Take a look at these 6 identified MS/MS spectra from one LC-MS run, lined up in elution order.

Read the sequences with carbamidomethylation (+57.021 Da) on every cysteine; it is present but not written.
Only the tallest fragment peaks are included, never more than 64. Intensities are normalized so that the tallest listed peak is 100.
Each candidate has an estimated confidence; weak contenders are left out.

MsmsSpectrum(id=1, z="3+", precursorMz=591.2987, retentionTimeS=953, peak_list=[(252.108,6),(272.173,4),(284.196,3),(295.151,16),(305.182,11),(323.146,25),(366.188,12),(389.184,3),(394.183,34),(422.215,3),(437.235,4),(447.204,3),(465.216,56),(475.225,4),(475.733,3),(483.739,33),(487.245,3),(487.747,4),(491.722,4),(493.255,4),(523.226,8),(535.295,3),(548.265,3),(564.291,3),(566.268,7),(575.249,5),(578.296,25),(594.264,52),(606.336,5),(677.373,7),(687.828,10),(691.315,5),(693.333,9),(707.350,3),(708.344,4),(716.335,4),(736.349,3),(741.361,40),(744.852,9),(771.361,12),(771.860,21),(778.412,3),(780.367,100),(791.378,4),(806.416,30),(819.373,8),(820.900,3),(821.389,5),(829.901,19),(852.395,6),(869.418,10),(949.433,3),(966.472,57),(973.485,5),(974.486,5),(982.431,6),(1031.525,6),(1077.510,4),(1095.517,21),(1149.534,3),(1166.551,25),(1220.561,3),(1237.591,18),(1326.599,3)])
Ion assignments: 252.108 int GGH | 284.196 b(3)+ | 305.182 y(3)+ | 323.146 int AGGH | 389.184 int PQY | 447.204 y(4)-H2O+ | 465.216 y(4)+ | 475.225 y(8)-NH3++ | 483.739 y(8)++ | 535.295 b(6)+ | 548.265 y(9)++ | 578.296 y(5)+ | 606.336 b(7)+ | 677.373 b(8)+ | 687.828 y(12)++ | 716.335 y(13)++ | 741.361 y(6)+ | 744.852 y(14)++ | 771.361 y(15)-H2O++ | 771.860 y(15)-NH3++ | 780.367 y(15)++ | 806.416 b(9)+ | 820.900 y(16)-H2O++ | 821.389 y(16)-NH3++ | 829.901 y(16)++ | 852.395 y(7)-NH3+ | 869.418 y(7)+ | 966.472 y(8)+ | 1031.525 b(11)+ | 1077.510 y(9)-H2O+ | 1095.517 y(9)+ | 1149.534 y(10)-NH3+ | 1166.551 y(10)+ | 1220.561 y(11)-NH3+ | 1237.591 y(11)+
Ranking: {"LVAGGHAAEPQYICASK": "99%"}
Modifications: only the fixed ones | From protein: Uncharacterized protein (MXAN_7136, Q1CWH4) | Protein positions: 78-94 | Protein's organism: Myxococcus xanthus | Precursor neutral mass: 1770.874 Da

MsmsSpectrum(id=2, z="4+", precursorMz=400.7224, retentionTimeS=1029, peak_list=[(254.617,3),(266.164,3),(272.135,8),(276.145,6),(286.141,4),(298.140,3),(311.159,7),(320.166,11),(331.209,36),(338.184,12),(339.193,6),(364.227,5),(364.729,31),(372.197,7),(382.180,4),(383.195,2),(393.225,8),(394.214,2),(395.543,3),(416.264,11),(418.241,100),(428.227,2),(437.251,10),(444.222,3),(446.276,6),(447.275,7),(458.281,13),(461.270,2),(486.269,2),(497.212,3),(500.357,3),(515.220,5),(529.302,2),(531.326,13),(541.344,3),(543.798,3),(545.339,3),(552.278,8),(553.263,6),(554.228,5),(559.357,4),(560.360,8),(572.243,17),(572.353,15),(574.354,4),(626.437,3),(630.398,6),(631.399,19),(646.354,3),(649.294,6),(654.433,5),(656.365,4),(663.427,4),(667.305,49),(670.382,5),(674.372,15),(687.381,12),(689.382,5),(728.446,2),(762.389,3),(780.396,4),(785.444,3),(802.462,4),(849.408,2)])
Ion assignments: 286.141 int DGI | 382.180 b(4)-H2O+ | 393.225 y(7)-NH3++ | 458.281 y(8)++ | 497.212 b(5)-H2O+ | 515.220 b(5)+ | 545.339 y(5)+ | 554.228 b(6)-H2O+ | 572.243 b(6)+ | 656.365 y(6)-H2O+ | 667.305 b(7)-H2O+ | 674.372 y(6)+ | 780.396 b(8)-H2O+ | 785.444 y(7)-NH3+ | 802.462 y(7)+
Ranking: {"ERGGDGILKEGEIVK": "90%"}
Modifications: none | From protein: Small ribosomal subunit protein bS1 (rpsA, Q1D5U8) | Protein positions: 28-42 | Protein's organism: Myxococcus xanthus | Precursor neutral mass: 1598.860 Da

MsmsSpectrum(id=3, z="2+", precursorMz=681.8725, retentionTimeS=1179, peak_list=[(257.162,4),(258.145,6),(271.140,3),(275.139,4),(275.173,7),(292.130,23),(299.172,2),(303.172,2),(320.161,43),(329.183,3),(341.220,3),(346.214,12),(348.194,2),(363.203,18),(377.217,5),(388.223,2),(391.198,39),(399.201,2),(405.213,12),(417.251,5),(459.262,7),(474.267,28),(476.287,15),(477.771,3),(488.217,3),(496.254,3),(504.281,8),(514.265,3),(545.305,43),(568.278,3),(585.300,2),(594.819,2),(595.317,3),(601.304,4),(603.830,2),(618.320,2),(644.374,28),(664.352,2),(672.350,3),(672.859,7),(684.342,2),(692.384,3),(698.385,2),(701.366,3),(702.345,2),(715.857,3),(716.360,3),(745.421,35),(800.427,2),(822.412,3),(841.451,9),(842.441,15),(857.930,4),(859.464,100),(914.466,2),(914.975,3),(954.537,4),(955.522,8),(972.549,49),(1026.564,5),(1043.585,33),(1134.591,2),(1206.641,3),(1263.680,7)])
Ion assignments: 257.162 y(2)-H2O+ | 258.145 y(2)-NH3+ | 271.140 int AAQ | 275.173 y(2)+ | 292.130 int GYA | 299.172 int AIN | 320.161 b(3)+ | 329.183 y(3)-NH3+ | 348.194 int YAI | 363.203 a(4)+ | 391.198 b(4)+ | 405.213 int GYAI | 417.251 y(4)+ | 474.267 y(5)+ | 476.287 a(5)+ | 477.771 y(10)-H2O++ | 504.281 b(5)+ | 545.305 y(6)+ | 594.819 y(12)-H2O++ | 595.317 y(12)-NH3++ | 601.304 b(6)-NH3+ | 603.830 y(12)++ | 618.320 b(6)+ | 644.374 y(7)+ | 701.366 b(7)-H2O+ | 702.345 b(7)-NH3+ | 745.421 y(8)+ | 800.427 b(8)-H2O+ | 841.451 y(9)-H2O+ | 842.441 y(9)-NH3+ | 859.464 y(9)+ | 954.537 y(10)-H2O+ | 955.522 y(10)-NH3+ | 972.549 y(10)+ | 1026.564 y(11)-NH3+ | 1043.585 y(11)+ | 1206.641 y(12)+ | 1263.680 y(13)+
Ranking: {"VGYAINTVAGAAQK": "99%"}
Modifications: none | From protein: Outer membrane beta-barrel domain-containing protein (MXAN_2540, Q1D9B4) | Protein positions: 99-112 | Protein's organism: Myxococcus xanthus | Precursor neutral mass: 1361.730 Da

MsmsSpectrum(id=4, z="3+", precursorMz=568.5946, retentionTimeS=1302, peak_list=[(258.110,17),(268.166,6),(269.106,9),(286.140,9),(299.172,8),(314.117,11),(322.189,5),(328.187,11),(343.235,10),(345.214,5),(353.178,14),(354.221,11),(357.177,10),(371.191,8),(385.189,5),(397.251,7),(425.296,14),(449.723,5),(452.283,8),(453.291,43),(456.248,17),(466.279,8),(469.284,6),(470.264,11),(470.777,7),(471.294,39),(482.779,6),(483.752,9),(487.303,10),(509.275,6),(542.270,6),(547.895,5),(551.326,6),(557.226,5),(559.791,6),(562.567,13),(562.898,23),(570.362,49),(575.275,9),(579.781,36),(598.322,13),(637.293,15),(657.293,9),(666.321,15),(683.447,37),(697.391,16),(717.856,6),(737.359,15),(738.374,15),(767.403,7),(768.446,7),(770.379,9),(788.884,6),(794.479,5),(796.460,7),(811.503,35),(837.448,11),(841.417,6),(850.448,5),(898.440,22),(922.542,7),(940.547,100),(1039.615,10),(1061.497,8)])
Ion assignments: 314.117 b(3)-H2O+ | 449.723 y(8)++ | 542.270 y(4)+ | 579.781 y(10)++ | 637.293 y(11)++ | 657.293 y(5)+ | 770.379 y(6)+ | 841.417 y(7)+ | 898.440 y(8)+ | 1061.497 y(9)+
Ranking: {"EAMVDPYGALDTHER": "90%"}
Modifications: none | From protein: Glycosyl transferase, group 2 family protein (MXAN_4619, Q1D3I6) | Protein positions: 665-679 | Protein's organism: Myxococcus xanthus | Precursor neutral mass: 1702.762 Da

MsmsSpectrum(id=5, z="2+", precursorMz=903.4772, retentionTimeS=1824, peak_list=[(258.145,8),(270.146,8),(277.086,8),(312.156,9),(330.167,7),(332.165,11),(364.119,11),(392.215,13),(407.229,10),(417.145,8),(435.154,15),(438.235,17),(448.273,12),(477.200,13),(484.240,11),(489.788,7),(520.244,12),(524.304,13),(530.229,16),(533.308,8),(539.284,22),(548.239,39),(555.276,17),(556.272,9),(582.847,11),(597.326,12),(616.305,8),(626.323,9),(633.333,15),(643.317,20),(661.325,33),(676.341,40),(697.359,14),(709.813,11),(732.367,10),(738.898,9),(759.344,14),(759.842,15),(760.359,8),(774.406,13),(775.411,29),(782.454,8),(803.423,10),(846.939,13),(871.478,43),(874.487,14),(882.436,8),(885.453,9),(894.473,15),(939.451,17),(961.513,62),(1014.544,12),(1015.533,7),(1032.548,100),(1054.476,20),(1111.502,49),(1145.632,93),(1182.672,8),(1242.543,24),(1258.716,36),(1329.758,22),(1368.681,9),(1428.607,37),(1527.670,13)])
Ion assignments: 258.145 y(2)-NH3+ | 277.086 int EM(+15.99) | 312.156 b(3)-H2O+ | 330.167 b(3)+ | 332.165 int M(+15.99)AL | 364.119 int SEM(+15.99) | 435.154 int SEM(+15.99)A | 438.235 y(3)+ | 477.200 b(4)+ | 484.240 b(5)-CH4SO+ | 520.244 a(5)+ | 530.229 b(5)-H2O+ | 539.284 y(4)+ | 548.239 b(5)+ | 597.326 b(6)-CH4SO+ | 633.333 a(6)+ | 643.317 b(6)-H2O+ | 661.325 b(6)+ | 676.341 y(5)+ | 738.898 y(13)++ | 774.406 b(7)+ | 775.411 y(6)+ | 803.423 y(14)++ | 846.939 y(15)++ | 871.478 precursor-CH4SO++ | 874.487 y(7)+ | 894.473 precursor-H2O++ | 961.513 y(8)+ | 1014.544 y(9)-H2O+ | 1032.548 y(9)+ | 1145.632 y(10)+ | 1258.716 y(11)+ | 1329.758 y(12)+
Ranking: {"LSEM(+15.99)ALLASVVHTYQK": "99%"}
Modifications: oxidation on M4 | From protein: Propionyl-CoA carboxylase, alpha subunit (pccA, Q1DDA2) | Protein positions: 457-472 | Protein's organism: Myxococcus xanthus | Precursor neutral mass: 1804.940 Da

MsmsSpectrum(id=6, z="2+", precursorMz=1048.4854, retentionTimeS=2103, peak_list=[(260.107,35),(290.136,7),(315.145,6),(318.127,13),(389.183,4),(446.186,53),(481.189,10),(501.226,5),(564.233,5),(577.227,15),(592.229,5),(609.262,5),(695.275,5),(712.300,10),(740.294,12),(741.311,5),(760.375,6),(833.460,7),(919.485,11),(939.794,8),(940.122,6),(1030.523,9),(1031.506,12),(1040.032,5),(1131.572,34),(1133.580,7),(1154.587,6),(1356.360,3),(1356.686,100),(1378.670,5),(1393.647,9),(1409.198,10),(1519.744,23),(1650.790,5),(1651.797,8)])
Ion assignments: 260.107 b(2)+ | 315.145 int QW | 318.127 int WM | 389.183 int YPQ | 446.186 b(3)+ | 481.189 int WMY | 577.227 b(4)+ | 712.300 a(5)+ | 740.294 b(5)+ | 760.375 y(14)++ | 919.485 y(9)+ | 1131.572 y(11)+ | 1356.686 y(13)+ | 1519.744 y(14)+ | 1650.790 y(15)+ | 1651.797 y(15)+ iso1
Ranking: {"MQWMYPQPDSPEAALFGK": "90%"}
Modifications: none | From protein: Uncharacterized protein (MXAN_1365, Q1DCK1) | Protein positions: 915-932 | Protein's organism: Myxococcus xanthus | Precursor neutral mass: 2094.956 Da

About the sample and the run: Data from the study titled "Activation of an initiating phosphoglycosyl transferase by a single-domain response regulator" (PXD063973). This one is from Myxococcus xanthus DK 1622. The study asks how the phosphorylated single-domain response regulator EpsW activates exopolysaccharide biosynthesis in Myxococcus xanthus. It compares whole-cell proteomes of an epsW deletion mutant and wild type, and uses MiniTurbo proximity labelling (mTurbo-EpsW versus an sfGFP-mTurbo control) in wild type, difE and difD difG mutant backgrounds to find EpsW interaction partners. Enzyme: trypsin. Instrument = Orbitrap Exploris 480; fragmentation = HCD.